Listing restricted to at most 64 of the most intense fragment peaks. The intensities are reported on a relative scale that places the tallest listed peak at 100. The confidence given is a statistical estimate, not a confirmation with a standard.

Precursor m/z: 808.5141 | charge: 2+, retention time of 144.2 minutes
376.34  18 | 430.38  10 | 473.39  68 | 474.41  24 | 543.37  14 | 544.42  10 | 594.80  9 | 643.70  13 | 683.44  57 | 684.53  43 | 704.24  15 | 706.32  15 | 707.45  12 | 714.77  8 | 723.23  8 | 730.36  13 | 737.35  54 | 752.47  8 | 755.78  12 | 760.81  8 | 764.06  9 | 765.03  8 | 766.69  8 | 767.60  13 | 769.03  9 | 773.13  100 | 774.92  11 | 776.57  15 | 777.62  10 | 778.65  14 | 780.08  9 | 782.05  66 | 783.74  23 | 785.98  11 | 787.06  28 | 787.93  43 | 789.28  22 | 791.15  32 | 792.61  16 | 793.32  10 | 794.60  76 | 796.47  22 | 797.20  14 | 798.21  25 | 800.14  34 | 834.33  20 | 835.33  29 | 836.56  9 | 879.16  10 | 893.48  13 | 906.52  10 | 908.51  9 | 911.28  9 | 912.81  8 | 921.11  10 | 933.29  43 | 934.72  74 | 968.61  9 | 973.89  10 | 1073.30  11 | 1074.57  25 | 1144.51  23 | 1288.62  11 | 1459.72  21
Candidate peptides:
1. (tmt)-VTIYQVPLPK(tmt) (99%)
Chemical formula: C72[13C]8H132N14[15N]2O18
Calculated monoisotopic mass: 1615.0115 Da
Mass error: +1.4 ppm
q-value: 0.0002
Protein: Evolutionarily conserved signaling intermediate in Toll pathway, mitochondrial (ECSIT, Q9BQ95)
Protein positions: 242-251
Organism: Homo sapiens
Observed mass: 1615.014 Da
Identified fragments: y2+ at 473.39 | y4+ at 683.44 | b6+ at 933.29 | y2+ M+1 at 474.41 | b5+ at 834.33 | y1+ at 376.34 | b4+ at 706.32 | b3+ at 543.37 | y6-NH3+ at 893.48 | b2+ at 430.38

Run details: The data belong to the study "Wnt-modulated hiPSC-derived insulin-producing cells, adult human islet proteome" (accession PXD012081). In terms of species, the sample is from Homo sapiens. The sample: run type: fraction series; material: hiPSC-derived pancreatic endocrine cells and adult pancreatic islets (mixed in TMT pool); extract: basic pH reversed-phase peptide fraction. The digesting enzyme was trypsin. Recorded with CID fragmentation (instrument: Orbitrap Fusion). The fragment scans are low resolution (about ±0.5 m/z).